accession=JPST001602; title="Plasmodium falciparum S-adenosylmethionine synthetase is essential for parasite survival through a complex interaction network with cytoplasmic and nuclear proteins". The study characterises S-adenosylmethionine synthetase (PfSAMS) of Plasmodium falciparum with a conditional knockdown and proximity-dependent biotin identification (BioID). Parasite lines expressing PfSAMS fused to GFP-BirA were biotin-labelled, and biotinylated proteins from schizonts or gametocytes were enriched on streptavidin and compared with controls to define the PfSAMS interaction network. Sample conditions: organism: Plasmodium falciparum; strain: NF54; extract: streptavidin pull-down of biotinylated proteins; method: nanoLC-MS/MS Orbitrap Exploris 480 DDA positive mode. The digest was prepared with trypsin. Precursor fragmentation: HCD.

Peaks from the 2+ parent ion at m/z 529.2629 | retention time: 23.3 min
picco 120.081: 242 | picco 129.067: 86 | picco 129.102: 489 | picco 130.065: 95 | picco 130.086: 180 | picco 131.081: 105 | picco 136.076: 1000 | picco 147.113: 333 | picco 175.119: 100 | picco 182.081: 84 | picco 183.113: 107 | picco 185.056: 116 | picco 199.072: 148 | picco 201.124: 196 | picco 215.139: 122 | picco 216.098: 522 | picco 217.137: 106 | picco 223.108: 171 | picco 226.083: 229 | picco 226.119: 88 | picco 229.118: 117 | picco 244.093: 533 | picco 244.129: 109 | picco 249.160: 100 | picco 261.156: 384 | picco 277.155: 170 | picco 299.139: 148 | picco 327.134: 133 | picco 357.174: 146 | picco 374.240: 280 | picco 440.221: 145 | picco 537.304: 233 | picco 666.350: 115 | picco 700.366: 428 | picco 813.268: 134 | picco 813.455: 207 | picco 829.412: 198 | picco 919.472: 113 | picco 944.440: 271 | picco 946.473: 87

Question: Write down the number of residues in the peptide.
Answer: Peptide length = 8 residues.

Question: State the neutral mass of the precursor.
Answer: From (m/z − 1.00728) × 2 we get 1056.511 Da.

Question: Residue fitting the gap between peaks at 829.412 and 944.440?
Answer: The gap comes to 115.028. The residue that fits is aspartate (D), residue mass 115.027.

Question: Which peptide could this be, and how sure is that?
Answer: IDYYNEIK (0.98)

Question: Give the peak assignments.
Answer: y1-H2O = 129.102, y1-NH3 = 130.086, Imm-Y = 136.076, y1 = 147.113, a2 = 201.124, b2 = 229.118, y5 = 666.350, y6 = 829.412, y7 = 944.440

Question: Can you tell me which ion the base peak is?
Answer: m/z 136.076 is labelled Imm-Y, which refers to the immonium ion of tyrosine.